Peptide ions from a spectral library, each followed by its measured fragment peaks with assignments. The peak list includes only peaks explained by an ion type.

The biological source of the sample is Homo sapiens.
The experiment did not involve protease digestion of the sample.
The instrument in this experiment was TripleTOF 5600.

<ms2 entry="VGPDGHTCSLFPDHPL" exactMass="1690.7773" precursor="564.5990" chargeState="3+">
<MZ>120.078 129.098 157.097 229.151 304.136 350.145 366.210 497.211 508.211 560.287 578.292 725.361 768.362 796.839 836.334 939.437 949.434 967.432 1028.491 1114.501 1129.543 1535.694 1574.694 1592.723 1691.791</MZ>
<y>204 164 106 644 88 204 187 126 76 158 1000 193 135 88 137 207 133 211 95 97 87 550 144 292 103</y>
<annotation>"immonium F" "a2" "b2" "y2" "int(CSL)" "int(PDH)" "y3" "int(FPDH)" "int(PDGHT)" "y5-H2O" "y5" "y6" "y14++" "y15++" "b9-H2O" "a10" "b10-H2O" "b10" "y9" "b11" "y10" "y14" "y15-H2O" "y15" "parent"</annotation>
</ms2>
ID confidence: secure, 99%